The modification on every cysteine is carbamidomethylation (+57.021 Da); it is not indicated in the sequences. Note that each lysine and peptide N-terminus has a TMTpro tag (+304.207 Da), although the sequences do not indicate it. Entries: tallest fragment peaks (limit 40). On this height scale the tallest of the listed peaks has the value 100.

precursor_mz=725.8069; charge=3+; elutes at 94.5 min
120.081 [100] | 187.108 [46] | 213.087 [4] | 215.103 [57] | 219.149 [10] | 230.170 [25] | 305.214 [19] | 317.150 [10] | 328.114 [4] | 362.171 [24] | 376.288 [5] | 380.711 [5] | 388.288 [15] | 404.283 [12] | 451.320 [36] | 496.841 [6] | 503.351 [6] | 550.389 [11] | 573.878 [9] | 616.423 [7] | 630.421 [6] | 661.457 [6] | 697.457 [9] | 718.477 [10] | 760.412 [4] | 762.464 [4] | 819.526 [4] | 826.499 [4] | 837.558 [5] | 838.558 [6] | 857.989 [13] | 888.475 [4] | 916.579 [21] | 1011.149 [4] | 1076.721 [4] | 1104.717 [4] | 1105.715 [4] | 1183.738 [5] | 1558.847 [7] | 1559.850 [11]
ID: VVGKPGIPTGPIK - high, 99%
Mods: only the fixed ones
Chemical formula: C83[13C]21H178N18[15N]6O24
Calculated mass: 2174.3972 Da
Precursor mass error: +0.7 ppm
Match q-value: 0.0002
Protein match: Titin (TTN, Q8WZ42)
Taxon: Homo sapiens
Neutral mass: 2174.399 Da
Residues the ladder does not order: G3-K4, P5-G6, P11-I12
Fragment ions: 305.214 whole tag | 376.288 a1 | 404.283 b1 | 451.320 y1 | 496.841 b4^2 | 503.351 b2 | 573.878 b6^2 | 630.421 b7^2 | 661.457 y3 | 718.477 y4 | 819.526 y5 | 916.579 y6 | 1183.738 y9

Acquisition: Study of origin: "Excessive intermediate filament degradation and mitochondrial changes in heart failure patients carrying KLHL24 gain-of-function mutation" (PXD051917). Organism: Homo sapiens. The digesting enzyme was trypsin. The instrument in this experiment was Orbitrap Exploris 480; ions were fragmented by HCD.